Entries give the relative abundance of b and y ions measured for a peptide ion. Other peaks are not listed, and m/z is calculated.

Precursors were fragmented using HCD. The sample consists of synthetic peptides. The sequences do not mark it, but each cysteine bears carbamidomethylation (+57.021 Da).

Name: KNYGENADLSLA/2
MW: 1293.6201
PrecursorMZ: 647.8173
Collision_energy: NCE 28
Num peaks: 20
203.139 72 y2
243.145 3 b2
290.171 14 y3
353.661 1 b6 2+
389.180 6 b7 2+
403.255 2 y4
406.208 7 b3
446.693 27 b8 2+
463.230 2 b4
503.235 11 b9 2+
546.751 32 b10 2+
592.273 15 b5
603.293 6 b11 2+
706.315 10 b6
777.353 19 b7
889.426 1 y9
892.380 64 b8
1005.464 43 b9
1092.496 100 b10
1205.580 2 b11

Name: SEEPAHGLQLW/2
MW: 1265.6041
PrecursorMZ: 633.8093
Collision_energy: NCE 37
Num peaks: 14
205.097 100 y1
217.082 81 b2
318.181 33 y2
346.124 12 b3
443.177 3 b4
475.222 3 b9 2+
514.214 4 b5
651.273 22 b6
708.295 31 b7
753.404 8 y6
821.379 48 b8
949.437 72 b9
1050.537 2 y9
1062.521 12 b10

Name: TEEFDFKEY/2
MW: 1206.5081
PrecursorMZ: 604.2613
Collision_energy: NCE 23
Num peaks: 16
182.081 48 y1
231.098 85 b2
311.124 5 y2
360.140 36 b3
439.219 14 y3
507.209 8 b4
513.724 11 b8 2+
553.737 4 y8 2+
586.287 19 y4
622.235 9 b5
701.314 29 y5
769.304 8 b6
848.383 40 y6
897.399 5 b7
977.425 100 y7
1026.442 20 b8

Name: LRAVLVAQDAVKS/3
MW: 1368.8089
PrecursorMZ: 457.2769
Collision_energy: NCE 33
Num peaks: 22
106.050 6 y1
234.145 36 y2
270.192 3 b2
277.195 2 b5 2+
324.172 2 y6 2+
326.729 2 b6 2+
333.213 7 y3
341.230 4 b3
404.250 10 y4
440.298 34 b4
515.301 4 y10 2+
519.277 21 y5
553.382 100 b5
568.843 1 b11 2+
628.870 21 y12 2+
647.336 11 y6
652.450 54 b6
718.373 18 y7
723.488 18 b7
817.441 4 y8
966.573 2 b9
1037.610 2 b10

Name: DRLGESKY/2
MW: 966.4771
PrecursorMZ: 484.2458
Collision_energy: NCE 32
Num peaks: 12
182.081 55 y1
272.135 8 b2
310.176 14 y2
385.219 5 b3
393.709 10 b7 2+
397.208 12 y3
426.732 14 y7 2+
442.241 12 b4
571.283 100 b5
658.315 92 b6
696.356 4 y6
786.410 51 b7

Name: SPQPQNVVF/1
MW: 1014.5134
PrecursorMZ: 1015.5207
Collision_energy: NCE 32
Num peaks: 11
185.092 12 b2
265.155 12 y2
313.151 56 b3
478.266 3 y4
606.325 4 y5
652.305 58 b6
703.377 100 y6
751.373 94 b7
831.436 4 y7
850.442 29 b8
928.489 4 y8

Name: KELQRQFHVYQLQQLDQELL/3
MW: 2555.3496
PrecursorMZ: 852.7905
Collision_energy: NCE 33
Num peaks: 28
132.102 27 y1
245.186 54 y2
258.145 2 b2
374.229 2 y3
465.761 2 b7 2+
534.291 35 b8 2+
583.825 39 b9 2+
655.389 4 b5
665.357 41 b10 2+
729.386 81 b11 2+
730.398 21 y6
783.447 5 b6
785.928 76 b12 2+
849.957 100 b13 2+
858.457 17 y7
913.987 84 b14 2+
930.516 14 b7
970.529 26 b15 2+
1028.042 55 b16 2+
1029.542 6 y16 2+
1067.574 13 b8
1092.071 22 b17 2+
1093.571 4 y17 2+
1156.593 33 b18 2+
1166.643 18 b9
1213.135 3 b19 2+
1329.706 5 b10
1457.765 3 b11

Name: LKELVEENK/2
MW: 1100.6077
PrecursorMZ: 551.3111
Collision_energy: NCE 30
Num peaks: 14
147.113 12 y1
242.186 27 b2
261.156 19 y2
371.229 14 b3
390.198 4 y3
484.313 3 b4
494.769 46 y8 2+
519.241 15 y4
583.381 4 b5
618.309 18 y5
731.393 27 y6
841.467 4 b7
860.436 100 y7
988.531 4 y8

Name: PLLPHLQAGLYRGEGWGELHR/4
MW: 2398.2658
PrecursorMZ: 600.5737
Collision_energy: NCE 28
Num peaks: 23
175.119 9 y1
211.144 39 b2
279.674 18 b5 2+
324.228 11 b3
336.216 9 b6 2+
400.245 18 b7 2+
425.262 7 y3
435.763 5 b8 2+
558.340 18 b5
611.326 9 y5
614.652 5 y16 3+
660.338 41 y17 3+
680.331 7 y11 2+
692.689 100 y18 3+
730.384 68 y19 3+
765.384 25 y13 2+
768.078 34 y20 3+
800.903 57 y14 2+
864.932 50 y15 2+
921.474 16 y16 2+
923.492 5 b17 2+
990.003 7 y17 2+
1038.530 7 y18 2+

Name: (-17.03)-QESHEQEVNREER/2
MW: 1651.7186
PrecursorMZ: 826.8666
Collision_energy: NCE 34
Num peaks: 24
175.119 87 y1
304.162 100 y2
433.204 19 y3
465.173 65 b4
530.263 27 y8 2+
589.305 5 y4
594.215 69 b5
594.784 10 y9 2+
663.313 20 y10 2+
675.289 5 b11 2+
703.348 7 y5
706.829 62 y11 2+
722.274 38 b6
739.811 22 b12 2+
802.417 14 y6
851.317 43 b7
931.459 7 y7
950.385 11 b8
1059.518 18 y8
1064.428 6 b9
1188.560 7 y9
1220.529 9 b10
1349.572 36 b11
1478.614 29 b12

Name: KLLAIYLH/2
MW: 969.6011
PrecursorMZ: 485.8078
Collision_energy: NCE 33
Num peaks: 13
156.077 100 y1
242.186 8 b2
269.161 31 y2
355.270 5 b3
426.307 4 b4
432.224 21 y3
539.392 5 b5
545.308 12 y4
616.345 18 y5
702.455 9 b6
729.429 32 y6
815.539 5 b7
842.513 13 y7